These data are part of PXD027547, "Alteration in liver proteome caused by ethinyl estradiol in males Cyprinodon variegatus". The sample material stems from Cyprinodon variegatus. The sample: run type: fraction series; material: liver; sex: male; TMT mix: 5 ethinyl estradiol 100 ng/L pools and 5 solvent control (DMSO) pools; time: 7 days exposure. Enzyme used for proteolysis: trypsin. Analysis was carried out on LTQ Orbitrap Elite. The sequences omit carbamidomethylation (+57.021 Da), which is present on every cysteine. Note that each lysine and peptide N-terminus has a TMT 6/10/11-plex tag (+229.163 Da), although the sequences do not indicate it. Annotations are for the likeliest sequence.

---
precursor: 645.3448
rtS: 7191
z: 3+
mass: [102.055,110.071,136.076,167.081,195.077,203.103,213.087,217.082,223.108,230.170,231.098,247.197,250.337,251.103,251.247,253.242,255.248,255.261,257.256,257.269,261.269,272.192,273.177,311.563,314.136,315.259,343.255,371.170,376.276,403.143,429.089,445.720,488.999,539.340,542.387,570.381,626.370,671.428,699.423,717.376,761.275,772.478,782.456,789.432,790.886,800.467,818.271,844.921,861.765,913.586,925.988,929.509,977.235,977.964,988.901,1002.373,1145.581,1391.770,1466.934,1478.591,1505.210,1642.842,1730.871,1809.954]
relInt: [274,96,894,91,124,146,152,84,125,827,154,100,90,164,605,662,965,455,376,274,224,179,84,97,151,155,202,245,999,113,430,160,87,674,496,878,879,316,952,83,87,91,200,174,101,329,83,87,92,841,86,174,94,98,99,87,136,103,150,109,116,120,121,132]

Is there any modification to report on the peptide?
No, none.

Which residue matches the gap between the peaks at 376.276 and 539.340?
Delta = 163.064; match: tyrosine (Y) (residue mass 163.063).

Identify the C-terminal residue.
Lysine [K].

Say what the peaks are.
[(376.276, "y1"), (539.340, "y2"), (626.370, "y3"), (789.432, "y4"), (343.255, "b1"), (570.381, "b4"), (699.423, "b5"), (800.467, "b6"), (929.509, "b7"), (1145.581, "b9"), (782.456, "b6-H2O"), (315.259, "a1"), (542.387, "a4"), (671.428, "a5"), (772.478, "a6"), (102.055, "immonium E"), (136.076, "immonium Y"), (230.170, "cleaved tag")]

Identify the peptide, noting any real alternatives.
LGGLETETDYSYK
Chance of being right: 0.99

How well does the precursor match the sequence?
Theory gives m/z 645.3435; the error is then +2.0 ppm.